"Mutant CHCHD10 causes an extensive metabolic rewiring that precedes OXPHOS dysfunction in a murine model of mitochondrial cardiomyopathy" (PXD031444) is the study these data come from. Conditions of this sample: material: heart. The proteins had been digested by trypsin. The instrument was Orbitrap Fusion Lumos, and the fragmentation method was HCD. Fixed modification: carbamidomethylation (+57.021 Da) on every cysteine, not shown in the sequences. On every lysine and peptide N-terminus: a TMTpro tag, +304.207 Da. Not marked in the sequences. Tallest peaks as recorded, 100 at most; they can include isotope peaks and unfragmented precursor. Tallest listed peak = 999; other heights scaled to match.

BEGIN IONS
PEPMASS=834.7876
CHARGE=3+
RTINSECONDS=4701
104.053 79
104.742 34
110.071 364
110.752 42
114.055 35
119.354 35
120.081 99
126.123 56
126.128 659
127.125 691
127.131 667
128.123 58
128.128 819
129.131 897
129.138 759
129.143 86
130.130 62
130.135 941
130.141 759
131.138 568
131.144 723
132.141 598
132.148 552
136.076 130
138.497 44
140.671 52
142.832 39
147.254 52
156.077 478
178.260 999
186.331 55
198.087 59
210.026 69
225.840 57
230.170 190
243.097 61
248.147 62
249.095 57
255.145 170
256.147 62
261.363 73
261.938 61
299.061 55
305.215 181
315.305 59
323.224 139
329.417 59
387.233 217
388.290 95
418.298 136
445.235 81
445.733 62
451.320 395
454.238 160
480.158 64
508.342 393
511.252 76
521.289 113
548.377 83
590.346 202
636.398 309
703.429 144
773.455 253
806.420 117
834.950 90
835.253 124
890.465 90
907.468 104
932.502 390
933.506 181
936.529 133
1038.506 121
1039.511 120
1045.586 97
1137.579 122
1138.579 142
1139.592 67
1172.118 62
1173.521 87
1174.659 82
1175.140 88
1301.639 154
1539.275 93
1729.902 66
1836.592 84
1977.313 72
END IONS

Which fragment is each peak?
451.32: y1 +K
508.34: y2 +G
636.40: y3 +Q
773.46: y4 +H
387.23: y4^2
936.53: y5 +Y
418.30: b1 +L
590.35: b3 +GD
703.43: b4 +L
932.50: b7 +GGD
1045.59: b8 +I
1729.90: b14
511.25: internal VTFY
110.07: Imm-H
120.08: Imm-F
136.08: Imm-Y
305.22: intact tag
126.12: reporter ion
126.13: reporter ion
127.13: reporter ion
127.13: reporter ion
128.12: reporter ion
128.13: reporter ion
129.13: reporter ion
129.14: reporter ion
129.14: reporter ion
130.13: reporter ion
130.14: reporter ion
130.14: reporter ion
131.14: reporter ion
131.14: reporter ion
132.14: reporter ion
132.15: reporter ion
933.51: b7 M+1

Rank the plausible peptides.
LGDLGGDISSVTFYHQGK (99%)

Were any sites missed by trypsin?
No site was missed.